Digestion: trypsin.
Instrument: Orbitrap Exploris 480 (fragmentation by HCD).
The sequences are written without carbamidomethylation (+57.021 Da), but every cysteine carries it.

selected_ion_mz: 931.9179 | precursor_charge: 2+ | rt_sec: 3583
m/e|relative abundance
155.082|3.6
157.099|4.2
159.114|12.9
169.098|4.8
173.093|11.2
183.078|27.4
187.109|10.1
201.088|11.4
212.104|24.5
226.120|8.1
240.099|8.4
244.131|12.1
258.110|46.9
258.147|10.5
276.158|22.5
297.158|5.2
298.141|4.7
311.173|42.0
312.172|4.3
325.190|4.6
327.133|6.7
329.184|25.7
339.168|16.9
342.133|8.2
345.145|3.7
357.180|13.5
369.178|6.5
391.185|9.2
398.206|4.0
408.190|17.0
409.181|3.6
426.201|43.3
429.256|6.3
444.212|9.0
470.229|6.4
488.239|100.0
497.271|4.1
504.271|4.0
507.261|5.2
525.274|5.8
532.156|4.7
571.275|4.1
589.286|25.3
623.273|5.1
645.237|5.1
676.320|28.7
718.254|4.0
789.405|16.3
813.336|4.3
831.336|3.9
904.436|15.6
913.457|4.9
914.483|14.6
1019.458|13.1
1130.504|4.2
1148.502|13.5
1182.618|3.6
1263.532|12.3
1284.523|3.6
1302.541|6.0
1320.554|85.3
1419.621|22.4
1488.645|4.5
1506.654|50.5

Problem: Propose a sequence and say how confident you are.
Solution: EAGVSVGDEDDLSTPDEK (near certain)

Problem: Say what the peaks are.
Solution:
internal GV 157.099
internal VS-28 159.114
internal VS-18 169.098
a2 173.093
b2-18 183.078
internal VS 187.109
b2 201.088
internal GVS-18 226.120
b3-18 240.099
internal GVS 244.131
b3 258.110
y2-18 258.147
y2 276.158
a4 329.184
b4-18 339.168
internal PDE 342.133
b4 357.180
y3 391.185
b5-18 426.201
b5 444.212
y4-18 470.229
y4 488.239
b6-18 525.274
y5-18 571.275
y5 589.286
y6 676.320
y7 789.405
y8 904.436
y9 1019.458
y10 1148.502
y11 1263.532
y12-18 1302.541
y12 1320.554
y13 1419.621
y14-18 1488.645
y14 1506.654

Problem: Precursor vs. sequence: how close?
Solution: The m/z calculates to 931.9105, so the error is +7.9 ppm.

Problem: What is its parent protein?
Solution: Aspartate--tRNA ligase, cytoplasmic (A0A8R2M3E1), residues 389 to 406.

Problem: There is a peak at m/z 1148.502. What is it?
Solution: The ion observed at m/z 1148.502 is y10. It represents the last 10 residues (EDDLSTPDEK), charge 1+.